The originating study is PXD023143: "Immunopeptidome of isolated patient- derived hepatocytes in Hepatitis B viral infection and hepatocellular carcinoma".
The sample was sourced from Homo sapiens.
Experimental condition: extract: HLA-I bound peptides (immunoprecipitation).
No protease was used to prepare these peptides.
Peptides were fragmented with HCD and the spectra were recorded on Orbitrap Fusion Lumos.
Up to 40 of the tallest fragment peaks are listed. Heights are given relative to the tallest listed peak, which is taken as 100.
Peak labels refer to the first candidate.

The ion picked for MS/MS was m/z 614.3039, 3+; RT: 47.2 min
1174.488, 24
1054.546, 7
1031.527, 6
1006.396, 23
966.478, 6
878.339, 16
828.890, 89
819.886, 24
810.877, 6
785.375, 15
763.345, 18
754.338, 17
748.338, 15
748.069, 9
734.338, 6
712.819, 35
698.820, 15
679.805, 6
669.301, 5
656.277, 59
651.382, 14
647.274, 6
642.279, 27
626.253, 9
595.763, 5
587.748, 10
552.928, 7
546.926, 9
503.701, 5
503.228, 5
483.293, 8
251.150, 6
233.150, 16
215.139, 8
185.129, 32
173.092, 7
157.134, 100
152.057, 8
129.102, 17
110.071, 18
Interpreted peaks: 157.134 [a2], 828.890 [y15^2], 185.129 [b2], 819.886 [y15-18^2], 110.071 [imm H], 233.150 [y2], 785.375 [y14^2], 748.338 [b14^2], 651.382 [y6], 215.139 [y2-18], 483.293 [y4], 552.928 [y15^3], 1031.527 [y9], 679.805 [b13^2], 251.150 [internal HL], 595.763 [b11^2]
Leading candidate: ALSGTNHEHDQPAHLTL
Certainty: 0.90
Elemental formula: C78H121N25O27
Theoretical neutral mass: 1839.8864 Da
Error: +1.9 ppm
Bond coverage: 7 of 16
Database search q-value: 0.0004
Species: Homo sapiens